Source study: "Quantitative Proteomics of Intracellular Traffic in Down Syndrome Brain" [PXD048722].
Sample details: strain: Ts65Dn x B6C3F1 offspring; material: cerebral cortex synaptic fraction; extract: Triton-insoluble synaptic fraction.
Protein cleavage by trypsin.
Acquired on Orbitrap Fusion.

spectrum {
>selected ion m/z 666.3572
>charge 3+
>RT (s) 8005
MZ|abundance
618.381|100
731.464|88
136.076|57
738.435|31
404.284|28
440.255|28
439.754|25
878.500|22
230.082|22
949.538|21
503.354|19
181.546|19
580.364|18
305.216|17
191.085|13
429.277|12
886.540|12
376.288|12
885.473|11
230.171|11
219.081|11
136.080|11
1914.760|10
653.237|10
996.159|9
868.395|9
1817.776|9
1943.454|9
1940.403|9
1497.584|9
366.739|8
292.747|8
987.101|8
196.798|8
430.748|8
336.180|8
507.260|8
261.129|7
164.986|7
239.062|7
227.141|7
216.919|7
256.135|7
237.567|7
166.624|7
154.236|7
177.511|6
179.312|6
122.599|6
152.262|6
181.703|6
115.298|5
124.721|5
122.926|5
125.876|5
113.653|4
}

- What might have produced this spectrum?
  [TMTpro]-VVDLM[Oxidation]AYM[Oxidation]ASK[TMTpro]E (confident, 99%)

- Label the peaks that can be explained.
  136.076 imm. Y; 191.085 internal M[Oxidation]A-CO; 219.081 internal M[Oxidation]A; 261.129 internal LM[Oxidation]; 305.216 whole tag; 376.288 a1+; 404.284 b1+; 503.354 b2+; 580.364 y2+; 618.381 b3+; 731.464 b4+; 738.435 y4+; 878.500 b5+; 885.473 y5+; 949.538 b6+

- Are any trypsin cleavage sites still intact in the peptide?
  The missed-cleavage count is 1, with no cut after K11.

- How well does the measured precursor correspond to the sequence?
  The theoretical value, m/z 666.3575, yields a relative error of -0.4 ppm.